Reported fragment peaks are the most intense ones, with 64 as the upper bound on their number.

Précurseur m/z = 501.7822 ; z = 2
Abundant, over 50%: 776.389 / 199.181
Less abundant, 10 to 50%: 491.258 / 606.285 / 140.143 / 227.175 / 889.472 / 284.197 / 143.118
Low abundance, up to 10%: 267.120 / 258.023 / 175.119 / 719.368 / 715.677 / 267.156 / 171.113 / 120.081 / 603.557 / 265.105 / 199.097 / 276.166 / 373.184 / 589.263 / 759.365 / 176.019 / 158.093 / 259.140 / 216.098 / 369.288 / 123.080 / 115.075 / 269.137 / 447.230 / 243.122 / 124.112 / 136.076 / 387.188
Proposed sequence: LLGIDTNTR [0.99]
Elemental formula: C42H75N13O15
Monoisotopic mass: 1001.5506 Da
Cleavages seen: 7 of 8
Observed mass: 1001.550 Da
Peaks accounted for: 143.118 = int(LG-CO), 158.093 = y1-NH3+, 171.113 = int(LG), 175.119 = y1+, 199.181 = a2+, 216.098 = int(TN), 227.175 = b2+, 259.140 = y2-NH3+, 276.166 = y2+, 284.197 = b3+, 373.184 = y3-NH3+, 387.188 = int(GIDT), 491.258 = y4+, 589.263 = y5-NH3+, 606.285 = y5+, 719.368 = y6+, 759.365 = y7-NH3+, 776.389 = y7+, 889.472 = y8+

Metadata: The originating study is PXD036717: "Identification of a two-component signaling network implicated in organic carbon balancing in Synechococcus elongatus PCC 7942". Origin (species): Synechococcus elongatus PCC 7942 = FACHB-805. Conditions of this sample: strain: PCC 7942; material: cells; genotype: sucrose export strain (CscB-SPS); extract: streptavidin-enriched biotinylated proteins; comparison: ManS-APEX2 bait versus parent strain without fusion. Proteins were cut into peptides with trypsin. MS used: Q Exactive. Multiply charged fragments may be listed at their singly charged m/z, since the data were charge-deconvoluted.